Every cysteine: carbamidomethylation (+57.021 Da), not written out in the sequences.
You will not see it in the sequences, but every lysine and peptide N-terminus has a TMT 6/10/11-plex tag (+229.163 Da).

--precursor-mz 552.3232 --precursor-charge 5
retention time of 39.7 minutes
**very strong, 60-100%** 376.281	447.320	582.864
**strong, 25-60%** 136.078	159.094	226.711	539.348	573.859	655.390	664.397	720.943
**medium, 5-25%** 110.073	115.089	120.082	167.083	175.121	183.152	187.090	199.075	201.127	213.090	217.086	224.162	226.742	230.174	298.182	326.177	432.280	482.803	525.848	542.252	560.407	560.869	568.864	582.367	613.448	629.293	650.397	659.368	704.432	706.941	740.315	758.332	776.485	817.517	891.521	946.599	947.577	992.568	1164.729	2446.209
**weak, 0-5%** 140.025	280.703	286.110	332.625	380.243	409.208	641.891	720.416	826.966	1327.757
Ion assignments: 376.281: y1 +K | 447.320: y2 +A | 224.162: y2(2+) | 560.407: y3 +L | 280.703: y3(2+) | 776.485: y5 +SE | 891.521: y6 +D | 992.568: y7 +T | 659.368: y10(2+) +PDL | 432.280: b3(2+) +KFE | 482.803: b4(2+) +T | 539.348: b5(2+) +L | 1164.729: b6 +S | 582.864: b6(2+) | 664.397: b7(2+) +Y | 720.943: b8(2+) +L | 826.966: b10(2+) +PD | 946.599: b4-18 | 947.577: b4-17 | 573.859: b6-18(2+) | 655.390: b7-18(2+) | 199.075: internal TD-18 | 201.127: internal LS | 213.090: internal PD | 217.086: internal TD | 326.177: internal LPD | 542.252: internal PDLTD | 629.293: internal PDLTDS | 120.082: imm F | 136.078: imm Y | 230.174: cleaved tag
Best candidate: KFETLSYLPDLTDSELAK (0.99)
Elemental formula: C118[13C]12H208N23[15N]3O38 | Mass error: +12.3 ppm | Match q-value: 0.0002 | Neutral mass: 2756.580 Da

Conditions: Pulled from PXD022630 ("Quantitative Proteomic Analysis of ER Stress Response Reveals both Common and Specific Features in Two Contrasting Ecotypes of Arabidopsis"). Species of origin: Arabidopsis thaliana. Sample details: material: whole seedlings. Enzymatic digestion was performed using trypsin. Instrument = Q Exactive; fragmentation = HCD.